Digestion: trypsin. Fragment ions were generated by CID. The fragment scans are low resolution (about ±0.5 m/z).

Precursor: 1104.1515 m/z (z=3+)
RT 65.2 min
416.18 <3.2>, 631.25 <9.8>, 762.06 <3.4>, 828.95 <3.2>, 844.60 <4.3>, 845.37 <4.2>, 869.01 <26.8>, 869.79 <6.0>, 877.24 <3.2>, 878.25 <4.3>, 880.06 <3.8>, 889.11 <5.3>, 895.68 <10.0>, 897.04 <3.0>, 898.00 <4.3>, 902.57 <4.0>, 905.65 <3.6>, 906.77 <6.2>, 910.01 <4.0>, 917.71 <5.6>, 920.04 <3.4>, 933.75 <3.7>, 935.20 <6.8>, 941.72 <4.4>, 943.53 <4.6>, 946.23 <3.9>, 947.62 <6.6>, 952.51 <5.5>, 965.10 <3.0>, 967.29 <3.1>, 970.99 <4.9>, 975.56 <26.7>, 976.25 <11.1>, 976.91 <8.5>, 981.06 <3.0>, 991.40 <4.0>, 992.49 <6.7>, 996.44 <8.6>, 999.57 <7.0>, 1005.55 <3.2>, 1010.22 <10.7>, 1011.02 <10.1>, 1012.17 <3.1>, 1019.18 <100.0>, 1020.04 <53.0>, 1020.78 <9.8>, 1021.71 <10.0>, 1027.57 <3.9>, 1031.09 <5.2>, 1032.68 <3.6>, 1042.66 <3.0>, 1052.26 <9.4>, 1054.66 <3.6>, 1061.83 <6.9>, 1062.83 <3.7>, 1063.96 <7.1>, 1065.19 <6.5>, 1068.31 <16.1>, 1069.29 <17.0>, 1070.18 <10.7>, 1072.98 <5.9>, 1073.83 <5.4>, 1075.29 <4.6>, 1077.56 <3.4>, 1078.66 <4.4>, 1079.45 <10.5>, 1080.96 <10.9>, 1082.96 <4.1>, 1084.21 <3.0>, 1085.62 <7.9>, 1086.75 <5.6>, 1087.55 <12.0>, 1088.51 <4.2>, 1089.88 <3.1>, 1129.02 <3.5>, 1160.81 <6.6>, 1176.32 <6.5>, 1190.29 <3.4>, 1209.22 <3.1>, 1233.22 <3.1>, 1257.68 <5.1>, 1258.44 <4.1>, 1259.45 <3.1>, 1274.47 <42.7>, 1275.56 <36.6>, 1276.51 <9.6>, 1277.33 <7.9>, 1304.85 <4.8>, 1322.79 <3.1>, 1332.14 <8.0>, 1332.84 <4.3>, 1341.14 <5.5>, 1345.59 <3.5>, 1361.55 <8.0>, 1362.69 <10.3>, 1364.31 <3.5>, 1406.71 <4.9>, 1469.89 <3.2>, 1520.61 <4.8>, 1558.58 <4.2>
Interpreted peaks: y(4) = 416.18, y(6) = 631.25, y(17)++ = 975.56, b(8) = 991.40, y(18)-H2O++ or y(18)-NH3++ = 1010.22, y(18)++ = 1019.18, y(19)++ or b(18)++ = 1068.31, b(11) = 1274.47, b(11) isotope = 1275.56, b(12) = 1361.55
Best match: (cam)-GVNSC(cam)QQC(cam)LAVSPVC(cam)AWC(cam)SDETLSQGSPR - 40%
Measured neutral mass: 3309.433 Da